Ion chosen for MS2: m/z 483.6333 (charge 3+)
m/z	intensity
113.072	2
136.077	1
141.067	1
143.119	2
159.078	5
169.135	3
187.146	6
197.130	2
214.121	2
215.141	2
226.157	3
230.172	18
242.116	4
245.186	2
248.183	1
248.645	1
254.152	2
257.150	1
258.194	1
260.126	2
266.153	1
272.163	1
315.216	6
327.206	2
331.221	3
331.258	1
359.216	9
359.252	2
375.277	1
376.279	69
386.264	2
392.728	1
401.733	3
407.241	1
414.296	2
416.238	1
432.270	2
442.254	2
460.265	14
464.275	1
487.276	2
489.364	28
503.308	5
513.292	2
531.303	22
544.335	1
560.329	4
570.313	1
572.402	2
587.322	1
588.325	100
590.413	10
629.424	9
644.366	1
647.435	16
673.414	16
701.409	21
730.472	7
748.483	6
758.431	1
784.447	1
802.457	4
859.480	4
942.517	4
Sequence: [TMT6plex]-ETAGITGTIK[TMT6plex], probability 0.55; alternatively [TMT6plex]-ETAGLTGTIK[TMT6plex], probability 0.40
Mass alone cannot separate the I and L versions.
Neutral mass: 1447.878 Da
Explained peaks for the leading candidate:
141.067 internal TG-H2O
159.078 internal TG
187.146 internal IT-CO
197.130 internal IT-H2O
215.141 internal IT
230.172 intact tag
242.116 internal TGT-H2O
245.186 y2(2+)
254.152 internal GIT-H2O
260.126 internal TGT
272.163 internal GIT
315.216 y4-H2O(2+)
331.221 a1
359.216 b1
359.252 y1-NH3
376.279 y1
432.270 a2
442.254 b2-H2O
460.265 b2
489.364 y2
503.308 a3
513.292 b3-H2O
531.303 b3
560.329 a4
570.313 b4-H2O
572.402 y3-H2O
588.325 b4
590.413 y3
629.424 y4-H2O
647.435 y4
673.414 a5
701.409 b5
730.472 y5-H2O
748.483 y5
784.447 b6-H2O
802.457 b6
859.480 b7
942.517 b8-H2O

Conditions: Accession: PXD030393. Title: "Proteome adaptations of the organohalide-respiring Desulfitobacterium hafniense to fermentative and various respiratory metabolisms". The sample analysed here came from Desulfitobacterium hafniense DCB-2. Recorded for this sample: strain: DCB-2; material: cells; extract: OFF-Gel peptide fraction; fraction: 06. Peptides were produced with trypsin as the protease. Instrument and fragmentation method: Orbitrap Fusion Lumos, HCD.